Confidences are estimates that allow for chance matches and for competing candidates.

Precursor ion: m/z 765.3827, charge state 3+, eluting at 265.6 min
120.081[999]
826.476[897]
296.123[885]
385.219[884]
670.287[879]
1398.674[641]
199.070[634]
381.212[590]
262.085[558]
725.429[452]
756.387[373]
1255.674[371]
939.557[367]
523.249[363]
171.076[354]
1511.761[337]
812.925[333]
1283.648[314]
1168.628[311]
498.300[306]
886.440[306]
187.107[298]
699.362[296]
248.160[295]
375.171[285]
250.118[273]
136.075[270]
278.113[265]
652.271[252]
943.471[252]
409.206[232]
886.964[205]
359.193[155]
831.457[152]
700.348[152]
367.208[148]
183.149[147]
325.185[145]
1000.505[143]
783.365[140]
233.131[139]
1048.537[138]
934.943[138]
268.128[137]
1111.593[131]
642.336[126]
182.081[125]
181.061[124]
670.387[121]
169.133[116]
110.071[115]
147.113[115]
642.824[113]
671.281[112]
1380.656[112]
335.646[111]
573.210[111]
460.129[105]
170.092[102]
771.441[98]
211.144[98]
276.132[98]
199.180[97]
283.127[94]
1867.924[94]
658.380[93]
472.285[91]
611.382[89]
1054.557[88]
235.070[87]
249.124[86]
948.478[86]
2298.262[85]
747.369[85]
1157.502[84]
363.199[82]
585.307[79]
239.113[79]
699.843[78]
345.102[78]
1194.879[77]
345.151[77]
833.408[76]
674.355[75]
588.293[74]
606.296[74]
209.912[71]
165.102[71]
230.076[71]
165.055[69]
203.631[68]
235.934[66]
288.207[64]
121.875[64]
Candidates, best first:
1. (+42.01)-DGPLNMILDDGGDLTNLIHTK (99%)
Mods: acetylation on the N-terminus
Precursor error: +0.1 ppm
Intensity explained: 40%
Bond coverage: 14 of 20
From protein: Adenosylhomocysteinase (AHCY, P23526)
Position in protein: 122-142
Species: Homo sapiens
Fragment annotation:
y1	147.11
y2	248.16
y3	385.22
y4	498.30
y5	611.38
y6	725.43
y7	826.48
y8	939.56
y10	1111.59
y11	1168.63
y12	1283.65
y12++	642.34
y13	1398.67
y13++	699.84
y14	1511.76
y14++	756.39
y15++	812.93
b6	670.29
b7	783.37
y3-H2O	367.21
y13-H2O	1380.66
y14-H2O++	747.37
b6-H2O	652.27
int. DGG	230.08
int. PLN	325.19
int. DDGG	345.10
Imm-H	110.07

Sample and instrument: Sample species: Homo sapiens. Recorded for this sample: fraction: 08. Peptides were produced with trypsin as the protease. Fragmentation method: HCD.